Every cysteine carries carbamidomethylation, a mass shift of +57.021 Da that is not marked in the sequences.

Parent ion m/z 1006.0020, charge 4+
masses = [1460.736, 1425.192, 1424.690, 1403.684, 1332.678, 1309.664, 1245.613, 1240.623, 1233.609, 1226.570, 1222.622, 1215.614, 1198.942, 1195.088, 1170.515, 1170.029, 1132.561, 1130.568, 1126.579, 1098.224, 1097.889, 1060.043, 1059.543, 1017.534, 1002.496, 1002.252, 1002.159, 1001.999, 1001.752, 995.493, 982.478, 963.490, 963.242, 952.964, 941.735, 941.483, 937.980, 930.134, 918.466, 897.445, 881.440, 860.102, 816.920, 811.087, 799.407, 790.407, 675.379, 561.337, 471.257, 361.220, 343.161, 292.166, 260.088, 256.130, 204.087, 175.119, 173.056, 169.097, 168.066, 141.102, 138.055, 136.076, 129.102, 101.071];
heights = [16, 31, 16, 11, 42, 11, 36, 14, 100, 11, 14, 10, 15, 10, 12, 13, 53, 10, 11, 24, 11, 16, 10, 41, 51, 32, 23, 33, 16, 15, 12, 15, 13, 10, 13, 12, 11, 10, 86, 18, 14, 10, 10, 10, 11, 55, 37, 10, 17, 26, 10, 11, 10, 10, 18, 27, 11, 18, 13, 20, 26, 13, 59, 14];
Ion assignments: 175.119 = y1, 361.220 = y3, 561.337 = y5, 675.379 = y6, 790.407 = y7, 918.466 = y8, 1017.534 = y9, 1132.561 = y10, 1233.609 = y11, 1332.678 = y12, 1460.736 = y13, 1130.568 = y20^2, 1195.088 = y21^2, 1245.613 = y22^2, 1309.664 = y23^2, 1097.889 = y29^3, 173.056 = b2, 260.088 = b3, 1126.579 = b12, 1240.623 = b13, 1403.684 = b14, 816.920 = b16^2, 881.440 = b17^2, 937.980 = b18^2, 995.493 = b19^2, 1059.543 = b20^2, 1215.614 = b23^2, 930.134 = b26^3, 1002.159 = b28^3, 1001.752 = precursor-NH3^4, 141.102 = int PA-CO, 169.097 = int PA, 256.130 = int SPA, 292.166 = int YK, 343.161 = int DVQ, 471.257 = int PASSK, 101.071 = immonium Q, 136.076 = immonium Y, 1001.999 = precursor-NH3^4+i, 1002.252 = precursor-NH3^4+2i, 1002.496 = precursor-NH3^4+3i, 1060.043 = b20^2+i, 1098.224 = y29^3+i
What it could be:
1) GDSPASSKPVSINYKTEIDKPSQMQVTDVQDNSISVR	very high
Formula: C169H278N48O63S
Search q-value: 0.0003
Source protein: Fibronectin (Fn1, P11276)
Residues: 1615-1651
Taxon: Mus musculus
Neutral mass: 4019.979 Da

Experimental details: The sample derives from Mus musculus. Proteins from plasma digested with trypsin, peptides fractionated offline (Dionex Ultimate 3000), separated by Easy-nLC 1200 and measured on Orbitrap Exploris 480 or Q Exactive HF; DDA library runs, DIA for samples. Sample conditions: material: blood plasma. Digest: trypsin. These are HCD spectra.